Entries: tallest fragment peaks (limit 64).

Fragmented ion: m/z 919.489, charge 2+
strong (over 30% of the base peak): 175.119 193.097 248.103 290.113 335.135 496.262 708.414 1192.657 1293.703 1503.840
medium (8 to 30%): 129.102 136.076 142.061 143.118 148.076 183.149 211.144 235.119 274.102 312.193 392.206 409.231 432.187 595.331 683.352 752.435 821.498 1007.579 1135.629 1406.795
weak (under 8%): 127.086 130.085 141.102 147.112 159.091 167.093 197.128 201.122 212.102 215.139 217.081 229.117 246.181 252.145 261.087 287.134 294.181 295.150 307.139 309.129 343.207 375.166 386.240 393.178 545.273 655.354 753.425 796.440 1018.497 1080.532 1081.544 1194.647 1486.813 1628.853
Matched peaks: {"y1": 175.119, "y3": 409.231, "y4": 496.262, "y5": 595.331, "y6": 708.414, "y7": 821.498, "y8": 1007.579, "y9": 1135.629, "y10": 1192.657, "y11": 1293.703, "y12": 1406.795, "y13": 1503.840, "b2": 335.135, "b3": 432.187, "b4": 545.273, "y2-17": 295.150, "y3-17": 392.206, "y13-17": 1486.813, "a1": 193.097, "a2": 307.139, "internal-PL-28": 183.149, "internal-LT-18": 197.128, "internal-PL": 211.144, "internal-NP": 212.102, "internal-LT": 215.139, "internal-PH": 235.119, "internal-TGQ": 287.134, "internal-PLT-18": 294.181, "internal-PLT": 312.193, "internal-PLTGQW": 683.352, "immonium Y": 136.076, "immonium W": 159.091}
Proposed sequence: (+57.02)-YNPLTGQWILVSPHR, likely

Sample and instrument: The sample originates from Escherichia coli. Digestion: trypsin. Instrument: Q Exactive, HCD.